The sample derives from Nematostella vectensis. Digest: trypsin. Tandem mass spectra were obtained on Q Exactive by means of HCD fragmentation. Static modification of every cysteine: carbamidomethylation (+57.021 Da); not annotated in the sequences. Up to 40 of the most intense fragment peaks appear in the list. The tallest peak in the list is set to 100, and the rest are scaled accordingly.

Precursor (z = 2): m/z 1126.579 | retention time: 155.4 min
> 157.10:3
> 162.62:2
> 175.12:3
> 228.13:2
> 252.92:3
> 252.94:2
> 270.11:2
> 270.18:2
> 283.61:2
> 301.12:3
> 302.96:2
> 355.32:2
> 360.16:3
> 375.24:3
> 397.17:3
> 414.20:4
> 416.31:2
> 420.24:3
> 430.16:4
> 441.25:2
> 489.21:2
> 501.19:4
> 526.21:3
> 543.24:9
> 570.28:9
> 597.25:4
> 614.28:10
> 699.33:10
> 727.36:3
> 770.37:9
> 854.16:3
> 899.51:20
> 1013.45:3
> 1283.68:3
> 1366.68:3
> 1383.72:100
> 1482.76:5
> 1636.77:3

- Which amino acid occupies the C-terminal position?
  That is arginine (R).

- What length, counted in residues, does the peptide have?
  Its length is 19 residues.

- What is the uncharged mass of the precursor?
  Computed: 2251.143 Da. Method: (m/z − 1.00728) × 2.

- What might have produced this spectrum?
  [+43.0058]-IINGEEAVPNSWPWQLSLR - 90%

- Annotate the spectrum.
  m/z 157.10: b1
m/z 175.12: y1
m/z 228.13: internal IN
m/z 270.18: b2
m/z 301.12: internal NGE
m/z 375.24: y3
m/z 414.20: internal INGE
m/z 430.16: internal NGEE
m/z 441.25: b4
m/z 570.28: b5
m/z 699.33: b6
m/z 770.37: b7
m/z 899.51: y7
m/z 1366.68: y11-NH3
m/z 1383.72: y11
m/z 1636.77: b14

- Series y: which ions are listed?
  y1, y3, y7 and y11.